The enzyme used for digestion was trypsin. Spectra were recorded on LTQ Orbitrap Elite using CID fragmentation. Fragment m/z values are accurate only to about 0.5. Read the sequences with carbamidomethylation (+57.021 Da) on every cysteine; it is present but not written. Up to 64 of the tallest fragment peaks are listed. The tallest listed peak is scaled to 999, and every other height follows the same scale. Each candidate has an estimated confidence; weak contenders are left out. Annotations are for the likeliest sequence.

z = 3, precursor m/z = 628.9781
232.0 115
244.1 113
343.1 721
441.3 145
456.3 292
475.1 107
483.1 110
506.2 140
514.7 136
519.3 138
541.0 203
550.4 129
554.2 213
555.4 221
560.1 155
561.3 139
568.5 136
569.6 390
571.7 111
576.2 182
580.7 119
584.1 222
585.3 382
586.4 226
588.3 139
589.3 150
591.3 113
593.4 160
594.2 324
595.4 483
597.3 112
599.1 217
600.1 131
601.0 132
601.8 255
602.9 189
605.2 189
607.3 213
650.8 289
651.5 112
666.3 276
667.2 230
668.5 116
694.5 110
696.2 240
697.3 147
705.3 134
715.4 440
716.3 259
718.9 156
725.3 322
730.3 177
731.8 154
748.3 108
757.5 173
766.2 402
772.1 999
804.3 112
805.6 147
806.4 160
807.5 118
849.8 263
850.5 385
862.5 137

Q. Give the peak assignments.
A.
ion	m/z
y3	343.1
y4	456.3
b6	483.1
b13++	541.0
b7	554.2
b14++	569.6
y5	585.3
y11++	595.4
b8-H2O	607.3
b15++	650.8
y13++	666.3
b9	696.2
b16++	715.4
y15++ or y6-H2O	730.3
y16++	766.2
b17++	772.1
y8	862.5

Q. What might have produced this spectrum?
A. GPEAAGAAAAQQGGYEIPAR (99%)

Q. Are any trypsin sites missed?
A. No missed sites.